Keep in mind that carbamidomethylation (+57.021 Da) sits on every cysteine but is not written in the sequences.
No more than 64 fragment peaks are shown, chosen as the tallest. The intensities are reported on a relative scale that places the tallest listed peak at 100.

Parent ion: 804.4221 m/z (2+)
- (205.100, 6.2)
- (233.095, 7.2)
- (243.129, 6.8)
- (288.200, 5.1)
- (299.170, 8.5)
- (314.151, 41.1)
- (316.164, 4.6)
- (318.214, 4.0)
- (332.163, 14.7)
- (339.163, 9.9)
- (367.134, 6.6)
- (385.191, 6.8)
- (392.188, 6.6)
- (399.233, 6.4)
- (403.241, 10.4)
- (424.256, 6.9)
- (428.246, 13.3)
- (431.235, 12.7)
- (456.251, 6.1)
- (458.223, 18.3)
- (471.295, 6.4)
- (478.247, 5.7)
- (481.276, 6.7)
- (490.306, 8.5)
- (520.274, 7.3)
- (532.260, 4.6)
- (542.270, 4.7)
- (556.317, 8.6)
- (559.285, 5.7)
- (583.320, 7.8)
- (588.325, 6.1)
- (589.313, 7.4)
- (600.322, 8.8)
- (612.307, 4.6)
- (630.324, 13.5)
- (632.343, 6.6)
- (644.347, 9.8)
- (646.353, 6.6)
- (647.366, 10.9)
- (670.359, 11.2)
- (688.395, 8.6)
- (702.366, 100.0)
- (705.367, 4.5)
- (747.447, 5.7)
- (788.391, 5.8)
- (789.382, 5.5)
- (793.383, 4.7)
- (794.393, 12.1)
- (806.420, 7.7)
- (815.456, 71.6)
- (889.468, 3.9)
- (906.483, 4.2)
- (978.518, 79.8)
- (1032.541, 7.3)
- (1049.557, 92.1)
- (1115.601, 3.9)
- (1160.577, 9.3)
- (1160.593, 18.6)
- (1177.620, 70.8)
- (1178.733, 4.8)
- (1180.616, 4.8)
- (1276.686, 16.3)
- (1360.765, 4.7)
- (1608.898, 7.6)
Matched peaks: 588.325 -> y4, 702.366 -> y6 +GG, 815.456 -> y7 +I, 978.518 -> y8 +Y, 1049.557 -> y9 +A, 1177.620 -> y10 +Q, 589.313 -> y10++, 1276.686 -> y11 +V, 233.095 -> b2 +MT, 332.163 -> b3 +V, 431.235 -> b4 +V, 559.285 -> b5 +Q, 630.324 -> b6 +A, 793.383 -> b7 +Y, 906.483 -> b8 +I, 458.223 -> y3-NH3, 1032.541 -> y9-NH3, 1160.577 -> y10-NH3, 314.151 -> b3-H2O, 542.270 -> b5-NH3, 612.307 -> b6-H2O, 1115.601 -> b11-H2O, 205.100 -> a2, 403.241 -> a4, 299.170 -> internal VQA
Putative peptide: MTVVQAYIGGIHYR
Estimated probability: 0.99
Close rivals: none close
Modified residues: none
Matched intensity: 68%
Backbone bonds with an ion: 8 of 13
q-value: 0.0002
Taxon: Homo sapiens
Measured neutral mass: 1606.830 Da
Stretches of unproven order: M1-T2, I11-R14

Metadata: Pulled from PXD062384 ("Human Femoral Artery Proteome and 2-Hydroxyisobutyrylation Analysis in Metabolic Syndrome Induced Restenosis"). Organism: Homo sapiens. The digestion used trypsin. The mass spectrometer was timsTOF Pro. Multiply charged fragments may be listed at their singly charged m/z, since the data were charge-deconvoluted.